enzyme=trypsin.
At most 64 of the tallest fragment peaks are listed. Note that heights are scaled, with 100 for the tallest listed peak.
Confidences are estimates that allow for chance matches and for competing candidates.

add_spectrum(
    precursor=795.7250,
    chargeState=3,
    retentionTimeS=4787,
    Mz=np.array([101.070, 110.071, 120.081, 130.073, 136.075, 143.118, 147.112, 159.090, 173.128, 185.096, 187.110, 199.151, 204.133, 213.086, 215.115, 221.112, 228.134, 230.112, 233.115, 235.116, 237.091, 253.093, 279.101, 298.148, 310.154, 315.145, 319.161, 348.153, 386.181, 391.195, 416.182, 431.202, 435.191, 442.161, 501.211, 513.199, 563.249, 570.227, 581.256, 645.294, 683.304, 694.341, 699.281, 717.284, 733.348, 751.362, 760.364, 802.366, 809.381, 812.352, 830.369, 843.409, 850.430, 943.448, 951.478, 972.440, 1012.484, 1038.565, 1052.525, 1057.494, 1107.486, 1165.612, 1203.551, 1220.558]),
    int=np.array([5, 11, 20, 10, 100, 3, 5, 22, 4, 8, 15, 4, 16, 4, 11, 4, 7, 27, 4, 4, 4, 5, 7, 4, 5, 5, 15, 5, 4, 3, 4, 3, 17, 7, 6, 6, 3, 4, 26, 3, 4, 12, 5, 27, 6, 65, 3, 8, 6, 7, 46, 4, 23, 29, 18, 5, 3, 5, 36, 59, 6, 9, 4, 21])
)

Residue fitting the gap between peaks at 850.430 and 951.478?
Gap 101.048: threonine (T), residue mass 101.048.

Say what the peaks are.
147.11 → y(1)
204.13 → y(2)
319.16 → y(3)
581.26 → y(5)
694.34 → y(6)
751.36 → y(7)
850.43 → y(8)
951.48 → y(9)
1052.53 → y(10)
1165.61 → y(11)
386.18 → b(3)
501.21 → b(4)
717.28 → b(6)
830.37 → b(7)
943.45 → b(8)
1057.49 → b(9)
1220.56 → b(10)
187.11 → y(2)-NH3
416.18 → y(4)-H2O
563.25 → y(5)-H2O
733.35 → y(7)-H2O
812.35 → b(7)-H2O
228.13 → internal-LN
253.09 → internal-HD
391.20 → internal-LNY
110.07 → imm H
120.08 → imm F
136.08 → imm Y

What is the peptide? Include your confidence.
FTHDTDILNYLTTVGLFDDGK (99%)

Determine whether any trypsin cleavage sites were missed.
Zero missed sites.

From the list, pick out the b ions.
b3, b4, b6, b7, b8, b9 and b10.

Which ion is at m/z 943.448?
Peak m/z 943.448 -> b(8): the first 8 residues (FTHDTDIL), charge 1+.

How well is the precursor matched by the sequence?
Theoretical m/z = 795.7251, thus error = -0.2 ppm.